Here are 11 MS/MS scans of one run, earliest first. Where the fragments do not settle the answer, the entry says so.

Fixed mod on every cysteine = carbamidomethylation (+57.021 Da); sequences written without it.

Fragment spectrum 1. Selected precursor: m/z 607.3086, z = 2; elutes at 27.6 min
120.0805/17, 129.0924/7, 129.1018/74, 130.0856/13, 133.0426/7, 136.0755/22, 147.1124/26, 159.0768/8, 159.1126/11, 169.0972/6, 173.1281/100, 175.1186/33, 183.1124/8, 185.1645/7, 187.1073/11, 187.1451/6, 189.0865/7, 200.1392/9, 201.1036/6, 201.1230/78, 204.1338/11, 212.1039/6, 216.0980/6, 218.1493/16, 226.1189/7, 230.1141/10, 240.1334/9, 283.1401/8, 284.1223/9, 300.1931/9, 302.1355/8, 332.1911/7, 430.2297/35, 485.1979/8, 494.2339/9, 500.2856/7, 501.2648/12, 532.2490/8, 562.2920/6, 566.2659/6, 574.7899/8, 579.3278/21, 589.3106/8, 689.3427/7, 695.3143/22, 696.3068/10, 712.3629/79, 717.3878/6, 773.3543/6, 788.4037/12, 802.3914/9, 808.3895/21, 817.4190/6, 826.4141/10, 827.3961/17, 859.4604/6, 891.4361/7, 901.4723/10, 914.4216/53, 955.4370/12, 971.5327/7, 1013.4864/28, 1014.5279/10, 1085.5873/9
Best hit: SLVSDPNAPN(deam)AK (95%)
Modified residues: deamidation on N10 | Cleavages seen: 8 of 11 | Observed mass: 1212.603 Da
Peak annotations: 173.13: a2, 712.36: y7, 201.12: b2, 129.10: y1-H2O, 914.42: y9, 430.23: y4, 1013.49: y10, 147.11: y1, 827.40: y8, 218.15: y2, 130.09: y1-NH3, 501.26: y5, 187.11: int VS, 159.11: int VS-CO, 300.19: b3, 200.14: y2-H2O, 284.12: int APN(deam), 183.11: b2-H2O, 302.14: int VSD, 283.14: int PNA, 169.10: int AP, 212.10: int PN

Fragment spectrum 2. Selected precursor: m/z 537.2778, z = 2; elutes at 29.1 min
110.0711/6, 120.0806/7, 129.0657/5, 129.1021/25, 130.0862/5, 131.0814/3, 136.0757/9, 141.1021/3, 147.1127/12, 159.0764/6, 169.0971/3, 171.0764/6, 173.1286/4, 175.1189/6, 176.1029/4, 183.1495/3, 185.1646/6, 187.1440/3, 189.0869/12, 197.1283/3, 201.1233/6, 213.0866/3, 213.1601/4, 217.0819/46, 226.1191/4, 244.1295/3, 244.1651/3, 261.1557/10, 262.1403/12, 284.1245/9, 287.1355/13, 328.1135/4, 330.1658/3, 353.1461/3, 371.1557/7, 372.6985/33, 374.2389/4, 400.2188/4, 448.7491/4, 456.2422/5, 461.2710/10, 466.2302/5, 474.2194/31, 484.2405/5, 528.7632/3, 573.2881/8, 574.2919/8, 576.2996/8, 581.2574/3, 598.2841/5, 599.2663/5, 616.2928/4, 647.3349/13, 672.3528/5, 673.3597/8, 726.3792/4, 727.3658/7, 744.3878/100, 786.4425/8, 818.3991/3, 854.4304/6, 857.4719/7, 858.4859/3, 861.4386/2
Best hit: TGELVVPDDK at M+1 (85%)
Modified residues: none | Cleavages seen: 6 of 9 | Observed mass: 1072.541 Da (M+1 peak)
Peak annotations: 474.22: y4, 129.10: y1-H2O, 262.14: y2, 147.11: y1, 673.36: y6 isotope, 574.29: y5 isotope, 573.29: y5, 159.08: b2, 130.09: y1-NH3, 672.35: y6, 244.13: y2-H2O, 131.08: a2

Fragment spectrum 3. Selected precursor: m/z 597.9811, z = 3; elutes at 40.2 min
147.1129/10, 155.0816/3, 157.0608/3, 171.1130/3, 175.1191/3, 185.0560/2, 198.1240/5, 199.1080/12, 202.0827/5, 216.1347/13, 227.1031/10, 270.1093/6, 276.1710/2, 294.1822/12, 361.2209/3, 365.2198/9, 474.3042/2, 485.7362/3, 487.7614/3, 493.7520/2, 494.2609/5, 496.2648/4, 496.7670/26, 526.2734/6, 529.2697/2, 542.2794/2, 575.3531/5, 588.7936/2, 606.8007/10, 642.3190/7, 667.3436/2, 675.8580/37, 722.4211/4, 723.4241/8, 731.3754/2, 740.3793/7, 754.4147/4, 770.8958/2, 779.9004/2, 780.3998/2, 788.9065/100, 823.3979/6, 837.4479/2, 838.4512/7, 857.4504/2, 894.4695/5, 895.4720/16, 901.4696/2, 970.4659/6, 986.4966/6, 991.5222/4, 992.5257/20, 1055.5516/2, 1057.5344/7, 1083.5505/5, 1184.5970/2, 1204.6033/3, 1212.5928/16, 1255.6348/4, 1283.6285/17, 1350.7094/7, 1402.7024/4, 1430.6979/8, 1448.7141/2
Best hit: SKPEPVREDFIE(me)GFK (50%)
Observed mass: 1790.921 Da
Peak annotations: 788.91: y13++, 675.86: y11++, 216.13: b2, 199.11: b2-NH3, 294.18: y2, 147.11: y1, 227.10: int PE, 740.38: y12++, 1350.71: y11, 526.27: y13+++, 198.12: b2-H2O, 494.26: y4, 754.41: y6, 780.40: y13-NH3++, 667.34: y11-NH3++, 779.90: y13-H2O++, 276.17: y2-H2O, 731.38: y12-H2O++

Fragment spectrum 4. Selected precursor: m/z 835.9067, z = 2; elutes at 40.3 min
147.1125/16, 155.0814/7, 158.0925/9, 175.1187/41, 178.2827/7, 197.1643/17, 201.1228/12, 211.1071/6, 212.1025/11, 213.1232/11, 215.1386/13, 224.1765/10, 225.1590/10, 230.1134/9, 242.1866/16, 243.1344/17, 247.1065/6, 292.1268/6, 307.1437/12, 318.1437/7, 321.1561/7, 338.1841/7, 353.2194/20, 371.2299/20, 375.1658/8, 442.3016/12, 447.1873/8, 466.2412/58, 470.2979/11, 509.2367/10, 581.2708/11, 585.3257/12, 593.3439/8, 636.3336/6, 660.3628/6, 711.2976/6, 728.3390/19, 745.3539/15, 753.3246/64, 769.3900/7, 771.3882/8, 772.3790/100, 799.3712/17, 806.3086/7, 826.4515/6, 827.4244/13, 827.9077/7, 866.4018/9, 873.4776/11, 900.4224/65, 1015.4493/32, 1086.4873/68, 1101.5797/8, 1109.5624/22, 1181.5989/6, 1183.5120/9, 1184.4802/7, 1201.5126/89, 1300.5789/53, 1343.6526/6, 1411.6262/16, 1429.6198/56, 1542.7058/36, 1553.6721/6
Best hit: KLEVDAN(deam)TAFDQYR (99%)
Modified residues: deamidation on N7 | Cleavages seen: 13 of 13 | Observed mass: 1669.799 Da
Peak annotations: 1201.51: y10, 1086.49: y9, 900.42: y7, 466.24: y3, 1429.62: y12, 1300.58: y11, 175.12: y1, 1542.71: y13, 1015.45: y8, 353.22: b3-H2O, 371.23: b3, 728.34: y5, 799.37: y6, 243.13: int LE, 1411.63: y12-H2O, 242.19: b2, 215.14: int LE-CO, 442.30: a4, 585.33: b5, 581.27: y4, 470.30: b4, 225.16: b2-NH3, 224.18: b2-H2O, 1183.51: y10-H2O, 158.09: y1-NH3, 771.39: b7, 321.16: y2-NH3, 338.18: y2, 1184.48: y10-NH3, 292.13: int QY

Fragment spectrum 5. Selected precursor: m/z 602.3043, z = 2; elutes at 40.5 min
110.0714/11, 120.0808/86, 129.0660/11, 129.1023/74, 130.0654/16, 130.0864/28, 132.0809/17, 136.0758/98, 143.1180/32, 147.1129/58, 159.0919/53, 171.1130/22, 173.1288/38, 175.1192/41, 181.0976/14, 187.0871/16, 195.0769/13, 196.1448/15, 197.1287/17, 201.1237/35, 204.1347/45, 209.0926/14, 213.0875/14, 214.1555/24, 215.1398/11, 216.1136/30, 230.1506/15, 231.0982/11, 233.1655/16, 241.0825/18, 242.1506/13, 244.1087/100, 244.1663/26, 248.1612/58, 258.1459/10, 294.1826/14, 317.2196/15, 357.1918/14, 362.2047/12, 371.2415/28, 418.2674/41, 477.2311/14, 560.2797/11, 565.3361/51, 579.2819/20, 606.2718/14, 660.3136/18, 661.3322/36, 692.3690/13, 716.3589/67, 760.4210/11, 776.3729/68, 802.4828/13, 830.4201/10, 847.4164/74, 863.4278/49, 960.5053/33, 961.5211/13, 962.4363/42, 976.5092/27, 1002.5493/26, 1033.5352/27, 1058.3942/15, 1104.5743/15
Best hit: no confident match
Observed mass: 1202.594 Da

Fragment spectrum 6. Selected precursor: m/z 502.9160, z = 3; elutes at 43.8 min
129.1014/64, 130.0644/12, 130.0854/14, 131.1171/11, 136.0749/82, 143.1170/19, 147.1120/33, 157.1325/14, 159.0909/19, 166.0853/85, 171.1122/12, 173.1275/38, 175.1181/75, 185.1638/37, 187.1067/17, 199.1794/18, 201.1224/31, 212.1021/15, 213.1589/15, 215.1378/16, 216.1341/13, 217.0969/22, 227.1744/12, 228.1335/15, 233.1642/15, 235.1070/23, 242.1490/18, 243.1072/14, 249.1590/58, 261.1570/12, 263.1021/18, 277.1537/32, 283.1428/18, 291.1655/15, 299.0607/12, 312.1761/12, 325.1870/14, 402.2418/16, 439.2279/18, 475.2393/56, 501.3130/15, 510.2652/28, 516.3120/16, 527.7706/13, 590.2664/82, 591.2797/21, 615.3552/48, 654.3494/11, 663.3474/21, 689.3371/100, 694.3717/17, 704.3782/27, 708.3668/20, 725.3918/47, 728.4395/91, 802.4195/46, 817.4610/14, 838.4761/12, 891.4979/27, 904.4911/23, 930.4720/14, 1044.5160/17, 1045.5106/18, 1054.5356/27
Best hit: FN(deam)SLNQLVDYHR (95%)
Modified residues: deamidation on N2 | Cleavages seen: 9 of 11 | Observed mass: 1505.726 Da
Peak annotations: 689.34: y5, 136.07: Imm-Y, 590.27: y4, 175.12: y1, 475.24: y3, 802.42: y6, 235.11: a2, 263.10: b2, 1045.51: y8 isotope, 1044.52: y8, 930.47: y7, 312.18: y2

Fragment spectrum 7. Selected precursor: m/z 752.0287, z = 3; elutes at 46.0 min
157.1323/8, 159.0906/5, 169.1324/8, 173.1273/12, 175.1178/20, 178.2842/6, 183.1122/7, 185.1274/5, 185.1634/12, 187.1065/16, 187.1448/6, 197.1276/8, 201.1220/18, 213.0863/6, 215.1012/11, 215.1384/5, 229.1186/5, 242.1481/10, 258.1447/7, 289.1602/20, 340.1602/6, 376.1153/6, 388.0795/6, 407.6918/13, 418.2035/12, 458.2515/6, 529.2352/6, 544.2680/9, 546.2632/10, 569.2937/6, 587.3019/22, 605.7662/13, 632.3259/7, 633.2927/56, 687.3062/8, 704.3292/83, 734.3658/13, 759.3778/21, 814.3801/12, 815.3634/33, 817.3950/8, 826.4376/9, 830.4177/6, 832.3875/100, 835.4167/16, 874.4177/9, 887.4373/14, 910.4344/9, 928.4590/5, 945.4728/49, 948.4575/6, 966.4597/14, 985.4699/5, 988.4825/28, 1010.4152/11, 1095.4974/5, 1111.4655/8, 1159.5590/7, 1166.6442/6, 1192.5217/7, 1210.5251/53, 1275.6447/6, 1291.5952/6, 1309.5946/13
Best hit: VVEKEFNMDDVIQASQENR at M+3 (80%); alternatively VVEKEFN(deam)MDDVIQASQENR at M+2 (15%)
Observed mass: 2253.064 Da (M+3 peak)
Peak annotations for the leading candidate: 832.39: y7, 704.33: y6, 633.29: y5, 945.47: y8, 815.36: y7-NH3, 175.12: y1, 289.16: y2, 201.12: int VE-CO, 187.11: int DV-CO, 407.69: y7-H2O++, 418.20: y3, 814.38: y7-H2O, 215.10: int DV, 546.26: y4, 242.15: int IQ, 687.31: y6-NH3, 1159.56: y10, 258.14: int EK, 529.24: y4-NH3, 229.12: int VE

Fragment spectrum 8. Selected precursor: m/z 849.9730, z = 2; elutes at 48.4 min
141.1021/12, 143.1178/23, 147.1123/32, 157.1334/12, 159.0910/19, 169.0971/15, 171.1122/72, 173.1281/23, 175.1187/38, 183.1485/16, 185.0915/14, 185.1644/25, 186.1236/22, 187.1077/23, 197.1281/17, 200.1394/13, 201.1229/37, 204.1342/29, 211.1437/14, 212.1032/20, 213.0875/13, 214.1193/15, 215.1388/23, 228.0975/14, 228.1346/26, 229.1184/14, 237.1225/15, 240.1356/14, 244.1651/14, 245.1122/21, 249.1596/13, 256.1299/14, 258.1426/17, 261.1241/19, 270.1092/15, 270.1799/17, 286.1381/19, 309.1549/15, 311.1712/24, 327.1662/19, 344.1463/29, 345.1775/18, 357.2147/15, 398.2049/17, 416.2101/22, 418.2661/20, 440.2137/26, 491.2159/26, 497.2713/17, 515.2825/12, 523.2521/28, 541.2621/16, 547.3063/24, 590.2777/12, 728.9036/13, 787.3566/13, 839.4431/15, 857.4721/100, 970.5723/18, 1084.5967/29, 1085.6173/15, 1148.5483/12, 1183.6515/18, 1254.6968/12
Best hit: VAVSSAVNLPNVETIGK at M+1 (90%)
Modified residues: none | Cleavages seen: 11 of 16 | Observed mass: 1697.931 Da (M+1 peak)
Peak annotations: 857.47: y8, 171.11: b2, 147.11: y1, 204.13: y2, 1084.60: y10, 440.21: int PNVE, 547.31: y5, 311.17: int PNV, 187.11: y2-NH3, 143.12: a2, 186.12: y2-H2O, 418.27: y4, 1183.65: y11, 345.18: int AVSS, 497.27: b6-H2O, 270.18: b3, 258.14: int AVS, 541.26: int PNVET, 357.21: b4, 240.14: int AVS-H2O, 1254.70: y12, 515.28: b6

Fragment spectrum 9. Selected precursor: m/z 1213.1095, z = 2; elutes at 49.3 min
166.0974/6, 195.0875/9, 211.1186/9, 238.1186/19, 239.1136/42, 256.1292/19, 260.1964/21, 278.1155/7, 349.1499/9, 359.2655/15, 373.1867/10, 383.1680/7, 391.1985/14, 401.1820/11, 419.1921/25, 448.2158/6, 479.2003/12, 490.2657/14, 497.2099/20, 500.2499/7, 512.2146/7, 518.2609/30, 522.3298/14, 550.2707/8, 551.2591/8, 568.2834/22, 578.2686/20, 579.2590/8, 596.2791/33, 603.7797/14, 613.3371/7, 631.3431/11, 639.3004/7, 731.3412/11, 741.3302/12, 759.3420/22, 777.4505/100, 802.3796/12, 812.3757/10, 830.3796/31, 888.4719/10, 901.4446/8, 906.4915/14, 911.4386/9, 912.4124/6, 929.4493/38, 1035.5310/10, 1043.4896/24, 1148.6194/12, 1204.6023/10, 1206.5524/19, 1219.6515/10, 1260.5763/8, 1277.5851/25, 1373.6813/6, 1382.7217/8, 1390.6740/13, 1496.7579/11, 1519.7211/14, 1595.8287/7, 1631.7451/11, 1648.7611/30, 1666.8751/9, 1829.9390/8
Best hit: HTGSNVYAVNYALEEP(ox)GAYILK (70%)
Observed mass: 2424.204 Da
Peak annotations: 777.45: y7, 239.11: b2, 929.45: b9, 596.28: b6, 830.38: b8, 518.26: int P(ox)GAYI, 1648.76: b15, 1277.59: b12, 1043.49: b10, 568.28: a6, 759.34: b7, 260.20: y2, 497.21: b5, 578.27: b6-H2O, 1206.55: b11, 603.78: b11++, 1519.72: b14, 906.49: y8, 1390.67: b13, 479.20: b5-H2O, 741.33: b7-H2O, 1148.62: y10, 802.38: a8, 631.34: int P(ox)GAYIL, 1496.76: y13, 1631.75: b15-NH3, 812.38: b8-H2O, 1219.65: y11, 1204.60: parent-NH3++, 1035.53: y9, 349.15: int NYA, 1666.88: y15, 911.44: b9-H2O, 211.12: a2, 1382.72: y12, 1829.94: y16, 383.17: b4, 278.12: int NY, 639.30: b12++, 1595.83: y14, 448.22: int NVYA, 912.41: b9-NH3

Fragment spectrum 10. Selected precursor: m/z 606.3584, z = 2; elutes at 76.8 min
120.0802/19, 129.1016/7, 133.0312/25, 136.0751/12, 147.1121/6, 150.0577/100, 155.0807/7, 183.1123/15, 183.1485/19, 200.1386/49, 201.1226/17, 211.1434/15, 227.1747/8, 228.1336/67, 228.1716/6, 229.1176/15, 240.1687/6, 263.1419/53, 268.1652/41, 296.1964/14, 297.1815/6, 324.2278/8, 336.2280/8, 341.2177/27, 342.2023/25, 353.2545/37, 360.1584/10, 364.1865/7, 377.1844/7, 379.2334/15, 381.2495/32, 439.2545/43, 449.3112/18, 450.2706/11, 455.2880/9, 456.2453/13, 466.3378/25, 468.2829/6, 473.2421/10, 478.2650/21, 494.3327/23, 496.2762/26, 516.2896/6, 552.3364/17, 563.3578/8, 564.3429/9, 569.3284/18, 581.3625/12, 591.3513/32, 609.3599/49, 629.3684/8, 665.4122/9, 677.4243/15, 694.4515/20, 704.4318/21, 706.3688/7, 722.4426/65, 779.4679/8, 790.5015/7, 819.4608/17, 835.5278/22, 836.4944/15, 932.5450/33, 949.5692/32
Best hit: LGPLLDILNLM (99%)
Modified residues: none | Cleavages seen: 8 of 10 | Observed mass: 1210.702 Da
Peak annotations: 150.06: y1, 228.13: int LN, 722.44: b7, 263.14: y2, 200.14: int LN-CO, 609.36: b6, 439.25: int PLLD, 268.17: b3, 353.25: a4, 932.55: b9-NH3, 949.57: b9, 381.25: b4, 591.35: b6-H2O, 341.22: int ILN, 466.34: a5, 342.20: int LLD, 494.33: b5, 835.53: b8, 704.43: b7-H2O, 694.45: a7, 183.15: int PL-CO, 552.34: int PLLDI, 201.12: int LD-CO, 211.14: int PL, 229.12: int LD, 456.25: int DILN, 581.36: a6, 360.16: y3-NH3, 473.24: y4-NH3, 455.29: int LLDI, 227.17: int LL, 324.23: int PLL, 377.18: y3, 155.08: int GP, 240.17: a3

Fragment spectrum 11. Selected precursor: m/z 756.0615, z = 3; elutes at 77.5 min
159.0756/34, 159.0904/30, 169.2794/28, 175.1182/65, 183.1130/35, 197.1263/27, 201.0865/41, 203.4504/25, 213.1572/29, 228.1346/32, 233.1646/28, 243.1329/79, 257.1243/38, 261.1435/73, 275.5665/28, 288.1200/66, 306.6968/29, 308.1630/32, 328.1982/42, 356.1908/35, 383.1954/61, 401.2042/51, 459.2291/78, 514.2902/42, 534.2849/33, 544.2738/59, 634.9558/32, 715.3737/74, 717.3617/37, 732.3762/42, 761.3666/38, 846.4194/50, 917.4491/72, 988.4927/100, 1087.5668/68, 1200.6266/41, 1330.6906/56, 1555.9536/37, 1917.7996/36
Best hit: VGAGAPVYMAAVLEYLSAEILE (90%)
Modified residues: none | Cleavages seen: 9 of 21 | Observed mass: 2265.163 Da
Peak annotations: 988.49: b11, 243.13: y2-H2O, 715.37: b8, 261.14: y2, 917.45: b10, 1087.57: b12, 288.12: int SAE, 401.20: int LSAE, 846.42: b9, 328.20: a5, 1200.63: b13, 257.12: int GAGA, 356.19: b5, 228.13: b3

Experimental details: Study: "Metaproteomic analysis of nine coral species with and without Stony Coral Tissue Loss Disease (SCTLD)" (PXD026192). The sample: organism: Meandrina meandrites; material: coral nubbin (tissue with skeleton). Enzymatic digestion was performed using trypsin. Tandem mass spectra were obtained on Orbitrap Fusion Lumos.